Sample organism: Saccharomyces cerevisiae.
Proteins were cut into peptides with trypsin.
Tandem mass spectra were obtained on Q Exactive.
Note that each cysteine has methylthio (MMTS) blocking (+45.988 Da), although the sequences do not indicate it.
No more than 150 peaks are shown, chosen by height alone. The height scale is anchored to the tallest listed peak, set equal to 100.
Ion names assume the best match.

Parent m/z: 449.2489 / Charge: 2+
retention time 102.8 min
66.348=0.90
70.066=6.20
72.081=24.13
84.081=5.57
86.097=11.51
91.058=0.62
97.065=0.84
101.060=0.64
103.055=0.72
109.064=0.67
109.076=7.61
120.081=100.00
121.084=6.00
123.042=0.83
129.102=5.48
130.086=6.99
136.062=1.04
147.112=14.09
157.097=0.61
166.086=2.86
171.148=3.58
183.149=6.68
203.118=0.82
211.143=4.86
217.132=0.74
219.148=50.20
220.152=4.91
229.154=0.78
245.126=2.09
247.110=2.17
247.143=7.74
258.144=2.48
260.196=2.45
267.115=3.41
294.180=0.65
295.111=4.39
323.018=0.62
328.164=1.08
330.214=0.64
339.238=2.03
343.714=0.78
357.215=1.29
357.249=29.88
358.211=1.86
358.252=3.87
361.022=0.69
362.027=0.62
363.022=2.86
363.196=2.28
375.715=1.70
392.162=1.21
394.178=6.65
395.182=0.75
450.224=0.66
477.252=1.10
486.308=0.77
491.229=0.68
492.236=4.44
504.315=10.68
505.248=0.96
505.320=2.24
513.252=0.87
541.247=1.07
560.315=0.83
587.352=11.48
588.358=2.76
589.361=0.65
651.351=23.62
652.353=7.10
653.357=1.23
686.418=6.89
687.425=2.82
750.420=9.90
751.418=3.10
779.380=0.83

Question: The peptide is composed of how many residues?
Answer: A total of 7 residues.

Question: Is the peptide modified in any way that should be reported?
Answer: Yes, it bears oxidation on M3.

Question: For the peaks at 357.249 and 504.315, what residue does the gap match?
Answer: The gap comes to 147.066. The residue that fits is phenylalanine (F), residue mass 147.068.

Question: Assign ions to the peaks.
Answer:
70.066: immonium P
72.081: immonium V
84.081: immonium K-NH3
86.097: immonium L/I
120.081: immonium F
121.084: immonium F+i
129.102: y1-H2O
130.086: y1-NH3
147.112: y1
183.149: PI-CO internal
211.143: PI internal
217.132: FP-CO internal
219.148: a2
220.152: a2+i
245.126: FP internal
247.110: VM(ox) internal
247.143: b2
260.196: y2
267.115: M(ox)F-CO internal
295.111: M(ox)F internal
339.238: y3-H2O
343.714: y6-CH4SO²⁺
357.249: y3
358.211: FPI internal
358.252: y3+i
375.715: y6²⁺
392.162: M(ox)FP internal
394.178: b3
395.182: b3+i
486.308: y4-H2O
491.229: VM(ox)FP internal
504.315: y4
505.248: M(ox)FPI internal
505.320: y4+i
513.252: a4
541.247: b4
587.352: y5-CH4SO
588.358: y5-CH4SO+i
589.361: y5-CH4SO+2i
651.351: y5
652.353: y5+i
653.357: y5+2i
686.418: y6-CH4SO
687.425: y6-CH4SO+i
750.420: y6
751.418: y6+i

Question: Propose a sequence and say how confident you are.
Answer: FVM(ox)FPIK (99%)

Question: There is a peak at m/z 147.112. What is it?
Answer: m/z 147.112, ion y1, the last residue (K), charge 1+.

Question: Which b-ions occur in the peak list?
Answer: b2, b3 and b4.